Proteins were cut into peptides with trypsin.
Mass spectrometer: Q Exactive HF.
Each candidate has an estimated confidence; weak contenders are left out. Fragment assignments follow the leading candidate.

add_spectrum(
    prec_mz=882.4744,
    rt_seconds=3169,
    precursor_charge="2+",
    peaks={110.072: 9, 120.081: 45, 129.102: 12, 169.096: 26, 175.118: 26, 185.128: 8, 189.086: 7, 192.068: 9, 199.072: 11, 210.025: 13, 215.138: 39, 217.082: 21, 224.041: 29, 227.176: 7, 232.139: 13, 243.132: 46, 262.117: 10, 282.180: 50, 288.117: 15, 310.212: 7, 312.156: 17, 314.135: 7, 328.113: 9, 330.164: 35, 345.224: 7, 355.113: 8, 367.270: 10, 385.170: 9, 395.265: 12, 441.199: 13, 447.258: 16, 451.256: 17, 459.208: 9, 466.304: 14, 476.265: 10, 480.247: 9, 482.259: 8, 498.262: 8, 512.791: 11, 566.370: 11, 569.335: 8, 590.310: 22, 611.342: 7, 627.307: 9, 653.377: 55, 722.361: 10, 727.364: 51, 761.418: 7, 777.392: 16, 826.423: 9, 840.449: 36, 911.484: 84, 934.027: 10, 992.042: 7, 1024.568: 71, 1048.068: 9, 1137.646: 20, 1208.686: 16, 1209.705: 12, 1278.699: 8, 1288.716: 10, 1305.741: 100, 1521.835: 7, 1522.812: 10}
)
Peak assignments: 175.12 -> y1 | 232.14 -> y2 | 345.22 -> y3 | 476.27 -> y4 | 590.31 -> y5 | 727.36 -> y6 | 840.45 -> y7 | 911.48 -> y8 | 1024.57 -> y9 | 512.79 -> y9^2+ | 1137.65 -> y10 | 569.34 -> y10^2+ | 1208.69 -> y11 | 1305.74 -> y12 | 653.38 -> y12^2+ | 1521.84 -> y14 | 761.42 -> y14^2+ | 243.13 -> b2 | 330.16 -> b3 | 459.21 -> b4 | 627.31 -> b6 | 1288.72 -> y12-17 | 312.16 -> b3-18 | 441.20 -> b4-18 | 722.36 -> b7-18 | 215.14 -> a2 | 169.10 -> internal PA | 185.13 -> internal AL | 189.09 -> internal ES-28 | 199.07 -> internal ES-18 | 217.08 -> internal ES | 227.18 -> internal LI | 282.18 -> internal PAL | 314.14 -> internal SEP | 385.17 -> internal SEPA | 395.27 -> internal PALI | 466.30 -> internal PALIA | 110.07 -> H immonium
Sequence: LESEPALIALHNMLGR
Reliability: 99%
Mods: none; Chemical formula: C77H130N22O23S; Backbone bonds with an ion: 14 of 15; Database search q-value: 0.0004; Measured neutral mass: 1762.934 Da